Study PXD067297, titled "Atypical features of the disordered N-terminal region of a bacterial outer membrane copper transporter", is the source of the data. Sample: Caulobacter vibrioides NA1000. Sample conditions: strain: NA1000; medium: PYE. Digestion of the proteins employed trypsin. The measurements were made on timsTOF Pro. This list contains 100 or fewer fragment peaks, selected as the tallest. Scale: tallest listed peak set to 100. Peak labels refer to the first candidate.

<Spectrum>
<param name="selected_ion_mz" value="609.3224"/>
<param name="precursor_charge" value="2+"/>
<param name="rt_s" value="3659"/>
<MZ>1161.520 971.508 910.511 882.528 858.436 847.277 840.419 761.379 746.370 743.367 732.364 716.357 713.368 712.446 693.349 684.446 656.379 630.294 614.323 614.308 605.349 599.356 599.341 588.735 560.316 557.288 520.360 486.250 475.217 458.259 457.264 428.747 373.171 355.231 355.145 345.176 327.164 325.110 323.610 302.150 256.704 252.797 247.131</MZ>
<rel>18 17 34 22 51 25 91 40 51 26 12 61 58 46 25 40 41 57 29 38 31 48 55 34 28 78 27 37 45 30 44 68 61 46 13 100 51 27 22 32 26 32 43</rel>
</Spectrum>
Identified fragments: 345.176 is a4+ | 840.419 is b9-H2O+ | 557.288 is b6+ | 373.171 is b4+ | 858.436 is b9+ | 355.231 is internal-GLLA | 457.264 is y4+ | 247.131 is y2+ | 761.379 is b8+ | 614.308 is b7+ | 486.250 is b5+ | 302.150 is internal-GFP | 458.259 is a5+ | 743.367 is b8-H2O+ | 971.508 is b10+
Interpretation: DSGLLAGFPLID (confidence 99%)
Modified residues: none
Elemental formula: C56H88N12O18
Calculated monoisotopic mass: 1216.6340 Da
Backbone bonds with an ion: 7 of 11
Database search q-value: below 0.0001
Protein match: Elongation factor G (fusA, B8H414)
Measured neutral mass: 1216.630 Da
Cleavage: one end was not made by the enzyme
Order taken from the database: D1-L4, I11-D12